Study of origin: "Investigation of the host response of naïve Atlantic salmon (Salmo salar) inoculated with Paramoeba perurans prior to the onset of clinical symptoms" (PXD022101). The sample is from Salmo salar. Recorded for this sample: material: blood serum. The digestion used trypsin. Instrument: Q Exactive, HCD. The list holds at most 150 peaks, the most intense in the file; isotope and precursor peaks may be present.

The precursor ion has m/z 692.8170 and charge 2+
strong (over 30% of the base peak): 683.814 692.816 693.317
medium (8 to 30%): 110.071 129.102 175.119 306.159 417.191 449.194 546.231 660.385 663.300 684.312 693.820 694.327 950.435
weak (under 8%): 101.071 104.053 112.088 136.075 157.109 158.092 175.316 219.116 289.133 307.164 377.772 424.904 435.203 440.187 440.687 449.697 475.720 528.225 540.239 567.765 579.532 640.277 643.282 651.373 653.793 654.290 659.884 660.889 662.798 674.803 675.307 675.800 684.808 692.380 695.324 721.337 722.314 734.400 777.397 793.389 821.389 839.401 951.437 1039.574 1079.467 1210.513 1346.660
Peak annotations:
y1: 175.119
y2: 306.159
y3: 435.203
y10++: 643.282
b6: 722.314
b7: 821.389
b8: 950.435
b8++: 475.720
b9: 1079.467
b9++: 540.239
b10: 1210.513
y1-H2O: 157.109
y1-NH3: 158.092
y2-NH3: 289.133
y3-H2O: 417.191
y4-H2O: 546.231
a6: 694.327
a7: 793.389
prec-H2O++: 683.814
prec++: 692.816
M immonium: 104.053
R-NH3 immonium: 112.088
y2 iso1: 307.164
prec-H2O++ iso1: 684.312
prec-H2O++ iso2: 684.808
prec++ iso1: 693.317
prec++ iso2: 693.820
a6 iso1: 695.324
b8 iso1: 951.437
Rank 1: VKMEPVVEEMR and a calcium ion in place of two protons (+37.947 Da), position not fixed by the fragments (confidence 90%)
Protein: Apolipoprotein A-I (APOA1, B5XBH3)
Location: 159-169
Species: Salmo salar
Precursor neutral mass: 1383.619 Da